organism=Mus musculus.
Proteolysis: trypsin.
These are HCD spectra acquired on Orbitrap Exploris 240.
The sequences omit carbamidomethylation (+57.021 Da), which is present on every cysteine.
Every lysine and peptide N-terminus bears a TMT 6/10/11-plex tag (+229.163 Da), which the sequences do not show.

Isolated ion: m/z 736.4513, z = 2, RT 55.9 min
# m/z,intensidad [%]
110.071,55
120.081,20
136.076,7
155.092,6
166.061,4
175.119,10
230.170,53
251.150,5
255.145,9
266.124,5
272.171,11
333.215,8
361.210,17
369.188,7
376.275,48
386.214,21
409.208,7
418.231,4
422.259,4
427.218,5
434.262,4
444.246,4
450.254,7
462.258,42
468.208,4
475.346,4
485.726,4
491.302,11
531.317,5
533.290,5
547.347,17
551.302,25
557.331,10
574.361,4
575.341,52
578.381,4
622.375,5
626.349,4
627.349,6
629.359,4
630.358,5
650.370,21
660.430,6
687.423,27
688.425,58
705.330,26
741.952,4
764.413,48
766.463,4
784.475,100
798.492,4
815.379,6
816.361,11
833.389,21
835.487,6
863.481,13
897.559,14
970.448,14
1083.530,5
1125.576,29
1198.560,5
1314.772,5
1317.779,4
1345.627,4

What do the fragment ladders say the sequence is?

Precursor m/z 736.4513, charge 2+, neutral mass 1470.888 Da.

Take water plus a proton (19.018) as the start and read the y series from the C-terminus:
y1 376.275: +357.257 = K(+229.16)
y2 491.302: +115.027 = D
y4 687.423: +196.121 = a gap that may be P + V (this step gives no order)
y5 784.475: +97.052 = P
y6 897.559: +113.084 = L/I
Interval from the last y ion to the full peptide (MH+): 574.34 = a gap, not read here

Starting from a proton (1.007), the b series reads from the N-terminus:
b1 361.210: +360.203 = M with the terminal +229.16
b2 462.258: +101.048 = T
b3 575.341: +113.083 = L/I
b4 688.425: +113.084 = L/I

From these steps alone: MTLLP<196.121>DK. L stands for leucine or isoleucine, which have the same mass.

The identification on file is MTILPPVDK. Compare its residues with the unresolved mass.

- PV: calculated 196.121, observed 196.121
Peptide mass: 1470.889 Da (calculated).

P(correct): 0.99
Ion assignments: intact tag 230.170, a1 333.215, b1 361.210, y1 376.275, internal PPVD 409.208, a2 434.262, b2-H2O 444.246, b2 462.258, y2 491.302, a3 547.347, b3-H2O 557.331, b3 575.341, a4 660.430, y4 687.423, b4 688.425, y5-H2O 766.463, y5 784.475, y6 897.559
Apparently also in the isolation window: GYTVNVFDIHQGFDNPR (3+), giving y1 175.119, y2 272.171, y3 386.214, b2 450.254, b3 551.302, b4 650.370, y6 705.330, b5 764.413, y7 833.389, b6 863.481, y8 970.448, y9 1083.530, b8 1125.576, y10 1198.560, y11 1345.627